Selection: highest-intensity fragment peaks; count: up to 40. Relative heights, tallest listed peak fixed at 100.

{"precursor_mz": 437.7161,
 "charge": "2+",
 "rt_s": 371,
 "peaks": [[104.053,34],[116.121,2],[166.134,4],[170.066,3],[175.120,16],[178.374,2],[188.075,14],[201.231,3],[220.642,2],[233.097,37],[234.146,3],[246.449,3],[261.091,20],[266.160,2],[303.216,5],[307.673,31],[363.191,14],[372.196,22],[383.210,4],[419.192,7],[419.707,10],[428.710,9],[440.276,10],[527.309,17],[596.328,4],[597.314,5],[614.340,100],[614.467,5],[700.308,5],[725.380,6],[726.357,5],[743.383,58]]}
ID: MESSHKR (high, 99%)
Elemental formula: C34H59N13O12S
Precursor mass error: +5.7 ppm
Protein: Rhodanese-like domain protein (DVU_1973, Q72AL9)
Precursor neutral mass: 873.418 Da
Order taken from the database: none
Fragment annotation:
104.05	M immonium
175.12	y1
233.10	a2
261.09	b2
266.16	HK internal
303.22	y2
307.67	y5^2
363.19	y6-18^2
372.20	y6^2
428.71	prec-18^2
440.28	y3
527.31	y4
596.33	y5-18
597.31	y5-17
614.34	y5
700.31	b6
725.38	y6-18
726.36	y6-17
743.38	y6

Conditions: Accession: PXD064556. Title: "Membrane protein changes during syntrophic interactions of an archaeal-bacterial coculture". Organisms in this study: Nitratidesulfovibrio vulgaris str. Hildenborough and Methanococcus maripaludis S2. The study examines how membrane proteins change when the methanogenic archaeon Methanococcus maripaludis grows in syntrophic coculture with the bacterium Desulfovibrio vulgaris. Monocultures of each partner and cocultures were grown anaerobically in CCMA medium to stationary phase, in 5 biological replicates each, and analysed by label-free proteomics. Sample details: material: whole cells; medium: CCMA medium, anaerobic, 37 °C; time: stationary phase. Proteolysis: trypsin. Instrument = Orbitrap Exploris 480; fragmentation = HCD.